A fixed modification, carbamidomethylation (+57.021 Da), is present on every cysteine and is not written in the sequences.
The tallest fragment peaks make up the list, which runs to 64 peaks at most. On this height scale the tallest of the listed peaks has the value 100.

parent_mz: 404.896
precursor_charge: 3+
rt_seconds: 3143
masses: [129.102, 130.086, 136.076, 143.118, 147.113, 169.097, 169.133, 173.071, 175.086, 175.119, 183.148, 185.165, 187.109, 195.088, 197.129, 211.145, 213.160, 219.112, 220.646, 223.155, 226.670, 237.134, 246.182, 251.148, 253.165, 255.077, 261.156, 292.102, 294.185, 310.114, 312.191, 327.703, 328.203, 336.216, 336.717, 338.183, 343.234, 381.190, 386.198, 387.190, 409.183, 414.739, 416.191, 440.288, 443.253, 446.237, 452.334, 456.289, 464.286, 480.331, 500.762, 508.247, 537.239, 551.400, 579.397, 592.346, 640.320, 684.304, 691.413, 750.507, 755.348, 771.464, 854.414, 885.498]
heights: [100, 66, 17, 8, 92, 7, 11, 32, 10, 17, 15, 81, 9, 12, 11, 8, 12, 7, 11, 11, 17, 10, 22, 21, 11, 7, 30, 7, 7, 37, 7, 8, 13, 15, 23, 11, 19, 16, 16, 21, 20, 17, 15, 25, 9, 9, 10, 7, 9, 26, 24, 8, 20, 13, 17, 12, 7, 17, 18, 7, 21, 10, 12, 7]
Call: LVDGHVQFAVK
Match confidence: confident, 99%
Also possible: none
Theoretical neutral mass: 1211.6663 Da; Bonds covered: 8 of 10; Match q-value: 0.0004; Source protein: Large ribosomal subunit protein bL27 (rpmA, Q1LIP9); Taxon: Cupriavidus metallidurans; Measured neutral mass: 1211.666 Da; Peptide ends: one end was not made by the enzyme
Peaks accounted for:
129.10	y_1-H2O
130.09	y_1-NH3
147.11	y_1
185.17	a_2
213.16	b_2
246.18	y_2
310.11	internal-DGH
409.18	internal-VDGH
414.74	y_7++
443.25	y_8++
446.24	internal-VQFA
464.29	y_4
500.76	y_9++
592.35	y_5
691.41	y_6
885.50	y_8

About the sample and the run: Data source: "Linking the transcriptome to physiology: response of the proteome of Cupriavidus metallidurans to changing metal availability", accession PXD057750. Taxon: Cupriavidus metallidurans CH34. The sample: medium: Tris-buffered mineral salt medium with sodium gluconate. enzyme=trypsin. The mass spectrometer used was Orbitrap Exploris 480, with HCD as the fragmentation method.